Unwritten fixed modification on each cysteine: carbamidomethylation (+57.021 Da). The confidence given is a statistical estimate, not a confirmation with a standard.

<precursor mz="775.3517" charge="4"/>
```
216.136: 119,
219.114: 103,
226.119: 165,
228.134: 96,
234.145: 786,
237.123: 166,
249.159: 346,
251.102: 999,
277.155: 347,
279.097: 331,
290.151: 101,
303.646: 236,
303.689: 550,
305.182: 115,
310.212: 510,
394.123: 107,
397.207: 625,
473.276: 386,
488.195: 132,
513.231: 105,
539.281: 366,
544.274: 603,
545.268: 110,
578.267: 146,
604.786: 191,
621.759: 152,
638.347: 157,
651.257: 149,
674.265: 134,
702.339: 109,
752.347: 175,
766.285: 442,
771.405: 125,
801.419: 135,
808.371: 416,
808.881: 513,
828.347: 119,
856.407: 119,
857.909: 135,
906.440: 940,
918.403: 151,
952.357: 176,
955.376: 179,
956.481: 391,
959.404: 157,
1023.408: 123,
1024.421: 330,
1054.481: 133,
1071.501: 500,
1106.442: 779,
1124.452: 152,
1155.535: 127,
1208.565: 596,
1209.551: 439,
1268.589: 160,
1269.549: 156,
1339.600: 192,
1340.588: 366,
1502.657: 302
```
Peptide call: DYDKEDWATYPVLYMHDGQNIFYSK
Probability: 0.99
Formula: C143H196N32O44S; Precursor error: -0.9 ppm; Bonds covered: 19 of 24; From protein: Alpha/beta hydrolase (IGS65_001765, A0AAX1K398); Stretches of unproven order: D1-Y2, K4-E5, G18-Q19, N20-I21, S24-K25
Ions assigned:
- 251.10: a2
- 906.44: y15(2+)
- 234.15: y2
- 1106.44: b9-H2O
- 397.21: y3
- 544.27: y4
- 1208.57: y10
- 310.21: int(PVL)
- 1071.50: y9
- 766.29: b6
- 808.37: y13(2+)
- 956.48: y8
- 473.28: int(YPVL)
- 277.16: int(LY)
- 249.16: int(LY-CO)
- 279.10: b2
- 1502.66: y12
- 1339.60: y11
- 604.79: y10(2+)
- 952.36: b7
- 1269.55: b21-NH3(2+)
- 1124.45: b9
- 651.26: b5
- 857.91: y14(2+)
- 1054.48: y9-NH3
- 488.20: int(DKED)
- 771.41: y6
- 1023.41: b8
- 216.14: y2-H2O
- 394.12: b3
- 228.13: int(NI)

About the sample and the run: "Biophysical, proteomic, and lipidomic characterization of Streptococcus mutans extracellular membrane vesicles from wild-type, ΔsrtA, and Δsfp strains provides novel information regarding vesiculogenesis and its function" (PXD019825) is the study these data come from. Species: Streptococcus mutans serotype C. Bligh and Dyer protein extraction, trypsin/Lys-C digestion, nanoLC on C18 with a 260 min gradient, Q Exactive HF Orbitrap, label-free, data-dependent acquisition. Experimental condition: material: cytoplasmic membrane; medium: Terleckyj defined medium; genotype: wild type. Digested with trypsin. The peptides were measured on Q Exactive HF.